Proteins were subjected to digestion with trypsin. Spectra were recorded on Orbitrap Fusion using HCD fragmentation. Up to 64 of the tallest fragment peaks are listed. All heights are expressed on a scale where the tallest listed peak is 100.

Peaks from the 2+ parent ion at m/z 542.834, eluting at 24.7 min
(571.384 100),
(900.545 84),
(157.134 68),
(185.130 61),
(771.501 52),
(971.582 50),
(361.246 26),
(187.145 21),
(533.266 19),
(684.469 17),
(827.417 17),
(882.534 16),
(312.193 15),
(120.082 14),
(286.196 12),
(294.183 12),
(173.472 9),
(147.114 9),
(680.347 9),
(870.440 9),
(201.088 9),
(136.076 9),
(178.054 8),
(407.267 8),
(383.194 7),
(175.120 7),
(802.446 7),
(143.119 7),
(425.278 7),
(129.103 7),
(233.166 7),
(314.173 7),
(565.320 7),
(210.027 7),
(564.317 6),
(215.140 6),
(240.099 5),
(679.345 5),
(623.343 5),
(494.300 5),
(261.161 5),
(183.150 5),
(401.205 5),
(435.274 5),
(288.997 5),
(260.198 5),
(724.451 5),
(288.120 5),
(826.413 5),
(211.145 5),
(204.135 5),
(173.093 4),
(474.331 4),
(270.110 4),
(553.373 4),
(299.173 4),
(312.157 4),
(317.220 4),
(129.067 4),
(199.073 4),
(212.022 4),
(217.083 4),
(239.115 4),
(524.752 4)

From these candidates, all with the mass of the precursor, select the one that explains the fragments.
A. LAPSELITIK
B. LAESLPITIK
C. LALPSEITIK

B

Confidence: almost certain
Ions assigned: 571.38 [y5], 900.55 [y8], 157.13 [a2], 185.13 [b2], 771.50 [y7], 971.58 [y9], 361.25 [y3], 187.15 [internal IT-CO], 684.47 [y6], 882.53 [y8-H2O], 312.19 [internal PIT], 286.20 [y5²⁺], 294.18 [internal PIT-H2O], 147.11 [y1], 201.09 [internal AE], 383.19 [b4-H2O], 425.28 [internal LPIT], 129.10 [y1-H2O], 314.17 [b3], 215.14 [internal IT], 183.15 [internal LP-CO], 401.21 [b4], 260.20 [y2], 288.12 [internal AES], 211.15 [internal LP], 173.09 [internal AE-CO], 474.33 [y4], 270.11 [internal AES-H2O], 553.37 [y5-H2O], 199.07 [internal ES-H2O], 217.08 [internal ES]
Apparently also in the isolation window: QQFDEFLR [z=2] - 175.12 [y1], 435.27 [y3], 564.32 [y4], 679.35 [y5], 826.41 [y6]